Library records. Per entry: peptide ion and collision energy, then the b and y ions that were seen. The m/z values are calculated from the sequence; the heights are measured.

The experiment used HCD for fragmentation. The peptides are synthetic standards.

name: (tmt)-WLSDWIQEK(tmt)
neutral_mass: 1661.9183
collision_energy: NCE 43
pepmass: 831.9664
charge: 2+
mz: [376.276, 416.250, 505.318, 529.334, 616.366, 633.377, 731.393, 746.461, 917.472, 932.540, 1030.556, 1047.567, 1134.599, 1158.615, 1247.683, 1287.657]
intensity: [66, 97, 31, 31, 24, 36, 100, 15, 20, 14, 9, 5, 5, 3, 4, 1]
annotation: ["y1", "b1", "y2", "b2", "b3", "y3", "b4", "y4", "b5", "y5", "b6", "y6", "y7", "b7", "y8", "b8"]

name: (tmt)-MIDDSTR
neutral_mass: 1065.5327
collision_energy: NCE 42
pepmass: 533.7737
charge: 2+
mz: [175.119, 276.167, 361.211, 363.199, 474.295, 478.226, 589.322, 593.253, 704.349, 706.337, 791.381]
intensity: [100, 5, 39, 85, 18, 47, 41, 8, 64, 11, 14]
annotation: ["y1", "y2", "b1", "y3", "b2", "y4", "b3", "y5", "b4", "y6", "b5"]

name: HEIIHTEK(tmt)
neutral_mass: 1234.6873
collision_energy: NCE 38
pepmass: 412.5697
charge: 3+
mz: [267.109, 315.672, 372.216, 376.276, 380.193, 493.277, 505.318, 606.366, 743.425]
intensity: [82, 10, 27, 82, 79, 46, 76, 100, 13]
annotation: ["b2", "b5^2+", "y4^2+", "y1", "b3", "b4", "y2", "y3", "y4"]

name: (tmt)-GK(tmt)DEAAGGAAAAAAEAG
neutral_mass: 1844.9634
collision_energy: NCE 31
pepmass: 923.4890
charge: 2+
mz: [147.076, 276.119, 347.156, 418.193, 489.230, 572.822, 608.340, 643.859, 679.377, 714.896, 750.415, 759.477, 785.933, 850.454, 885.973, 888.519, 959.556, 1030.593, 1087.615, 1144.636, 1215.673, 1286.710, 1357.748, 1428.785, 1499.822]
intensity: [1, 2, 1, 1, 1, 5, 21, 47, 77, 100, 84, 6, 42, 41, 11, 2, 2, 2, 1, 1, 2, 4, 3, 2, 1]
annotation: ["y2", "y3", "y4", "y5", "y6", "b8^2+", "b9^2+", "b10^2+", "b11^2+", "b12^2+", "b13^2+", "b3", "b14^2+", "b15^2+", "b16^2+", "b4", "b5", "b6", "b7", "b8", "b9", "b10", "b11", "b12", "b13"]

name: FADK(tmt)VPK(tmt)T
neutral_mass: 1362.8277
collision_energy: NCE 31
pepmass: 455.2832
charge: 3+
mz: [120.066, 219.113, 287.692, 334.140, 346.202, 477.323, 515.855, 573.368, 574.376, 608.887, 673.445, 691.398, 790.466]
intensity: [2, 11, 5, 8, 13, 10, 4, 10, 100, 2, 2, 13, 3]
annotation: ["y1", "b2", "y3^2+", "b3", "b4^2+", "y2", "y5^2+", "y6^2+", "y3", "y7^2+", "y4", "b4", "b5"]

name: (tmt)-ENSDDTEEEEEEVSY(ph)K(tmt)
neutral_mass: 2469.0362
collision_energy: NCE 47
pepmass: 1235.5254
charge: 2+
mz: [359.213, 376.276, 473.256, 560.288, 619.305, 675.315, 706.337, 790.342, 805.406, 891.389, 1020.432, 1149.474, 1278.517, 1407.560]
intensity: [91, 46, 46, 19, 20, 67, 27, 100, 8, 17, 22, 15, 13, 9]
annotation: ["b1", "y1", "b2", "b3", "y2", "b4", "y3", "b5", "y4", "b6", "b7", "b8", "b9", "b10"]

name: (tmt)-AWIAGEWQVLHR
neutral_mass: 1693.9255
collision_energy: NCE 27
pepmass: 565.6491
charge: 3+
mz: [175.119, 213.135, 262.669, 301.207, 312.178, 326.698, 419.738, 425.262, 484.259, 487.287, 512.770, 524.330, 548.288, 600.371, 652.389, 671.408, 728.429, 760.914, 838.468, 857.472, 967.511, 1024.532, 1043.551, 1095.569, 1171.610]
intensity: [32, 3, 8, 3, 41, 11, 57, 62, 19, 24, 27, 84, 14, 51, 62, 38, 32, 11, 30, 100, 3, 14, 14, 5, 5]
annotation: ["y1", "y3^2+", "y4^2+", "b1", "y2", "y5^2+", "y6^2+", "y3", "y7^2+", "b2", "y8^2+", "y4", "y9^2+", "b3", "y5", "b4", "b5", "b11^2+", "y6", "b6", "y7", "y8", "b7", "y9", "b8"]

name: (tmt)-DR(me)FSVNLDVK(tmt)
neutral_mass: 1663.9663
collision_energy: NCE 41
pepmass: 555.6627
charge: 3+
mz: [258.161, 331.695, 345.197, 375.211, 376.276, 424.745, 475.344, 481.766, 515.314, 538.309, 590.371, 595.822, 645.356, 660.896, 662.382, 703.455, 749.414, 817.498, 848.483, 962.526, 1003.599, 1190.637]
intensity: [12, 2, 22, 18, 83, 8, 100, 40, 4, 7, 63, 82, 10, 7, 2, 19, 5, 14, 3, 14, 4, 27]
annotation: ["b2^2+", "b3^2+", "b1", "b4^2+", "y1", "b5^2+", "y2", "b6^2+", "b2", "b7^2+", "y3", "b8^2+", "b9^2+", "y9^2+", "b3", "y4", "b4", "y5", "b5", "b6", "y7", "b8"]